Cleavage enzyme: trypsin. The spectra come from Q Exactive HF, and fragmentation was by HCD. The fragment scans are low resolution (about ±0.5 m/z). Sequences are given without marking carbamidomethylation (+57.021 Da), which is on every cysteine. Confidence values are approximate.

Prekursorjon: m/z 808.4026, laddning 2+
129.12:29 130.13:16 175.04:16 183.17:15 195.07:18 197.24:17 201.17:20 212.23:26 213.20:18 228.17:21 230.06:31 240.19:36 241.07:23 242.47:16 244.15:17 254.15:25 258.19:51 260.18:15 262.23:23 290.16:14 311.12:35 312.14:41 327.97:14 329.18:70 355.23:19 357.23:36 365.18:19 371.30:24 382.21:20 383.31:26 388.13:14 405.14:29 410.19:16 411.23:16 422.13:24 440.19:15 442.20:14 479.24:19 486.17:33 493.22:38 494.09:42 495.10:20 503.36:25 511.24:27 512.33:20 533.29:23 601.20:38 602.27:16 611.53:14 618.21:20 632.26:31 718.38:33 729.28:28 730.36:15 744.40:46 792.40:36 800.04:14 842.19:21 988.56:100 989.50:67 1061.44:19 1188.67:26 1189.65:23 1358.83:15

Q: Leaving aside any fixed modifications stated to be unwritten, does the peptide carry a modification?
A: The answer is no.

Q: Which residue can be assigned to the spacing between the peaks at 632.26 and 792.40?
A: The gap equals 160.14 and corresponds to cysteine (C) with carbamidomethylation, which has a residue mass of 160.03.

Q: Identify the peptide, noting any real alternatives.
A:
#1 QEAVTVPVCEDQLK	very strong, 99%

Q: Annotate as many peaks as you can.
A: y1-H2O at 129.12; a2 at 230.06; b2-H2O at 240.19; b2 at 258.19; y2 at 260.18; b3-H2O at 311.12; b3-NH3 at 312.14; b3 at 329.18; y3-NH3 at 371.30; b4-H2O at 410.19; b4-NH3 at 411.23; y4 at 503.36; b5-H2O at 511.24; y5 at 632.26; y13²⁺ at 744.40; y6 at 792.40; y8 at 988.56; y8 isotope at 989.50; y10 at 1188.67; y10 isotope at 1189.65; y12 at 1358.83

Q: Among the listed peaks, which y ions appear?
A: y2, y4, y5, y6, y8, y10, y12 and y13.

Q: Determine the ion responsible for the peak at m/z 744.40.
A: The ion y13²⁺ gives the peak at m/z 744.40; it corresponds to the last 13 residues (EAVTVPVCEDQLK), charge 2+.

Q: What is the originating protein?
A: Serine/threonine-protein kinase SMG1 (SMG1, Q96Q15), residues 2730 to 2743.

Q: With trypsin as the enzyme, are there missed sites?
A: There are none.